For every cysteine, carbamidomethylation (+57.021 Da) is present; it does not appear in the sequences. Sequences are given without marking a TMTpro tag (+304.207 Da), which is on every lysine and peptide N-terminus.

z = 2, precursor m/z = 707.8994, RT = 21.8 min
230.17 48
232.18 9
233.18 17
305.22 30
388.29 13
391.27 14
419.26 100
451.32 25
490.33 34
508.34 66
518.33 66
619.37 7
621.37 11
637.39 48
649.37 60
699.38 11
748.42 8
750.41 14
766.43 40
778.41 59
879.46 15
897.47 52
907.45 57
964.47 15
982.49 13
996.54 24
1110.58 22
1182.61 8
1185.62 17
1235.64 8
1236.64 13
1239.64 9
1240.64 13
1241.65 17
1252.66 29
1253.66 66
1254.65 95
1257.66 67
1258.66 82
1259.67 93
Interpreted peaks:
tag ion 305.22
a1 391.27
b1 419.26
y1 451.32
a2 490.33
y2 508.34
b2 518.33
y3-H2O 619.37
a3 621.37
y3 637.39
b3 649.37
p-NH3²⁺ 699.38
y4-H2O 748.42
a4 750.41
y4 766.43
b4 778.41
y5-H2O 879.46
y5 897.47
b5 907.45
b6 964.47
y6 996.54
Putative IDs:
  NVMEEGK [99%]
Calculated monoisotopic mass: 1413.7783 Da
Precursor mass error: +4.2 ppm
Matched intensity: 54%
Taxon: Homo sapiens

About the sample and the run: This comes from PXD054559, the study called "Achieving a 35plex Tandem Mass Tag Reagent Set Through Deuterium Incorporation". In terms of species, the sample is from Homo sapiens. Recorded for this sample: material: cells. Digestion of the proteins employed trypsin. Ions fragmented via HCD.